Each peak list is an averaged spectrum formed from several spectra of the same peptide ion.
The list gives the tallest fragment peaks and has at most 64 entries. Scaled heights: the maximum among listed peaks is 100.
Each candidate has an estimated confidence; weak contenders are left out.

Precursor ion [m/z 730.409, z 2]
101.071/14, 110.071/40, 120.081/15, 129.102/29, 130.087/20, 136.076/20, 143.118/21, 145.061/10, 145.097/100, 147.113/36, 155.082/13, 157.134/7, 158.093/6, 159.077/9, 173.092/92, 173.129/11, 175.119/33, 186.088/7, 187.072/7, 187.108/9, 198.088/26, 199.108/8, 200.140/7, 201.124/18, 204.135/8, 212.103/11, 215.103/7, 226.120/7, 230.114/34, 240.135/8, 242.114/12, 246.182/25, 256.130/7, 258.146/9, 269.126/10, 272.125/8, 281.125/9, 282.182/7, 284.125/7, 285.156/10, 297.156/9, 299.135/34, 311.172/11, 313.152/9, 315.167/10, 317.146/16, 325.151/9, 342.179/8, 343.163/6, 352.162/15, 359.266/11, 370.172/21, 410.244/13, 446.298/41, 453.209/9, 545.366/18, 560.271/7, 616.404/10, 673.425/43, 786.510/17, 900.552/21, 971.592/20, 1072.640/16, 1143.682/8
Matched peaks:
mz,ion
147.113,y1
246.182,y2
359.266,y3
446.298,y4
545.366,y5
616.404,y6
673.425,y7
786.510,y8
900.552,y9
971.592,y10
1072.640,y11
1143.682,y12
173.092,b2
230.114,b3
317.146,b4
560.271,b7
129.102,y1-H2O
130.087,y1-NH3
155.082,b2-H2O
212.103,b3-H2O
299.135,b4-H2O
370.172,b5-H2O
145.097,a2
145.061,GS internal
158.093,AN-CO internal
159.077,SA internal
173.129,SL-CO internal
186.088,AN internal
187.108,VS internal
201.124,SL internal
240.135,AVS-H2O internal
258.146,AVS internal
285.156,NLG internal
315.167,GAVS internal
Possible sequences:
#1 TAGSATANLGAVSLVK	almost certain, 99%
Calculated mass: 1458.8042 Da
Matched intensity: 67%
Bond coverage: 14 of 15
Species: Escherichia coli

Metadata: This one is from Escherichia coli. Fragmentation mode: HCD.